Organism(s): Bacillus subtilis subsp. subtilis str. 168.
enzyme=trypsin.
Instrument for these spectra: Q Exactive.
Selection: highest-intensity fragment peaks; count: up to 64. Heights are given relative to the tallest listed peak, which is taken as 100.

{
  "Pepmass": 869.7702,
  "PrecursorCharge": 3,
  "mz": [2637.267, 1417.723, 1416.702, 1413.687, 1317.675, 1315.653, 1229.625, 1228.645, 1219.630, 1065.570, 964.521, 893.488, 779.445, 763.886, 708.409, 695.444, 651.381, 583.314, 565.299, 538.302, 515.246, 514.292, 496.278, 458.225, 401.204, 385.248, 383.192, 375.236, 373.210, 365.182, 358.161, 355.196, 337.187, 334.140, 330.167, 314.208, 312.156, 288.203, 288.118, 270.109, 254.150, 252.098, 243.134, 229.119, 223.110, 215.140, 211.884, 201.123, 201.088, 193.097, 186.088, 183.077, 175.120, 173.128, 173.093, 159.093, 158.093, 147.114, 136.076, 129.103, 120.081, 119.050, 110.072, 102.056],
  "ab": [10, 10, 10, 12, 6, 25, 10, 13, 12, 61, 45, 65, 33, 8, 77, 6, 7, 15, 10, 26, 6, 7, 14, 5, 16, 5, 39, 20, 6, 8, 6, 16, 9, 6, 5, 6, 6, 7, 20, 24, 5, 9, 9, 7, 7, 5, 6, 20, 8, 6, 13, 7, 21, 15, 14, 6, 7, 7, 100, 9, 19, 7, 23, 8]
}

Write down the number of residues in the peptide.
24 residues in total.

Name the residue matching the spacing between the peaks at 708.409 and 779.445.
The gap equals 71.036 and corresponds to alanine (A), which has a residue mass of 71.037.

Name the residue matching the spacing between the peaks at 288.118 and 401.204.
Here the gap is 113.086, a match for leucine or isoleucine (L/I) with its residue mass of 113.084.

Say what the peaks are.
102.056: a1 | 136.076: imm. Y | 158.093: y1-NH3 | 173.093: a2 | 173.128: internal-SI-CO | 175.120: y1 | 183.077: b2-H2O | 186.088: internal-QG | 201.088: b2 | 201.123: internal-SI | 215.140: internal-LE-CO | 243.134: internal-LE | 270.109: b3-H2O | 288.118: b3 | 288.203: y2 | 312.156: internal-SLE-H2O | 314.208: internal-SIL | 330.167: internal-SLE | 373.210: a4 | 375.236: y3 | 383.192: b4-H2O | 385.248: internal-ASIL | 401.204: b4 | 458.225: internal-SLEQ | 496.278: b5-H2O | 514.292: b5 | 538.302: y4 | 583.314: b6-H2O | 651.381: y5 | 708.409: y6 | 779.445: y7 | 893.488: y8 | 964.521: y9 | 1065.570: y10 | 1228.645: y11 | 1315.653: y12 | 1416.702: y13

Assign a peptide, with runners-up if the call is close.
1) EASILSLEQGYTSYTANAGLYSLR - 0.99